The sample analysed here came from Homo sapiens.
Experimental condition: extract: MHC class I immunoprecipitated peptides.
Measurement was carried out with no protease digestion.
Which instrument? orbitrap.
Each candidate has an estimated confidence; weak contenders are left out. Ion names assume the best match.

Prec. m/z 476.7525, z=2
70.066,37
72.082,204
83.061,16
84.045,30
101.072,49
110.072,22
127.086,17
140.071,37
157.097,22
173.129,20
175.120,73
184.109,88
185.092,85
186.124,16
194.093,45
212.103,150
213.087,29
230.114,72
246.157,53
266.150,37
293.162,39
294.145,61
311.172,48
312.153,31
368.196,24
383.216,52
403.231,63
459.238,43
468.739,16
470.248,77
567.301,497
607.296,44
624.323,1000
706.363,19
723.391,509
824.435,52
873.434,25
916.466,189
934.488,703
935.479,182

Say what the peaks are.
y1 +R at 175.120, y2 +A at 246.157, y3 +H at 383.216, y4 +S at 470.248, y5 +P at 567.301, y6 +G at 624.323, y7 +V at 723.391, y8 +T at 824.435, b2 +QT at 230.114, y6-NH3 at 607.296, y7-NH3 at 706.363, b2-H2O at 212.103, b2-NH3 at 213.087, b3-H2O at 311.172, b3-NH3 at 312.153, b4-H2O at 368.196, a1 at 101.072, int. VG at 157.097, int. PS at 185.092, Imm-P at 70.066, Imm-V at 72.082, Imm-Q-NH3 at 84.045, Imm-H at 110.072

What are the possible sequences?
QTVGPSHAR - 0.99

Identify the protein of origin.
Ribonuclease 3 (DROSHA, Q9NRR4), residues 1288 to 1296.

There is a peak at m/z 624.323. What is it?
Peak m/z 624.323 -> y6: the last 6 residues (GPSHAR), charge 1+.

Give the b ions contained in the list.
b2.